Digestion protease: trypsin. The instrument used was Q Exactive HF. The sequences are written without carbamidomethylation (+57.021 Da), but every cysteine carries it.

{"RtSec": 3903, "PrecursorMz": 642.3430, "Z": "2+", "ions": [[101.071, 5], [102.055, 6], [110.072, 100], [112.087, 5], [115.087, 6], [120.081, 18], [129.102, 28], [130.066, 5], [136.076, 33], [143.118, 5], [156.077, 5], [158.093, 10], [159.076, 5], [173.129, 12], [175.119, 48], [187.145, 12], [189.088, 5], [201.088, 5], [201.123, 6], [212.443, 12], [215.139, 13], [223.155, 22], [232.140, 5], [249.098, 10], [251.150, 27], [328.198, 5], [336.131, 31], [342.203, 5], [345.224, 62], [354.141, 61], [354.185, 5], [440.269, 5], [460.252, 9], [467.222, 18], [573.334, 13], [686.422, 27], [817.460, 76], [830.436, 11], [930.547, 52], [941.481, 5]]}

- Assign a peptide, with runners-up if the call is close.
  SEHLMLLDLGR
Conf.: 99%
Competing matches: none in contention

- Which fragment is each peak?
  102.055 is imm. E, 110.072 is imm. H, 112.087 is imm. R-NH3, 158.093 is y1-NH3, 175.119 is y1, 189.088 is a2, 223.155 is int HL-CO, 232.140 is y2, 251.150 is int HL, 328.198 is y3-NH3, 336.131 is b3-H2O, 342.203 is int LLD, 345.224 is y3, 354.141 is b3, 460.252 is y4, 467.222 is b4, 573.334 is y5, 686.422 is y6, 817.460 is y7, 930.547 is y8

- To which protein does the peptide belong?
  Anthranilate synthase component 1 (trpE, A0A1I7NWA3, Hyphomicrobium facile), residues 370 to 380; it is shared, with other genes numbering 1.

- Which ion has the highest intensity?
  The signal at m/z 110.072 is annotated imm. H: the immonium ion of histidine.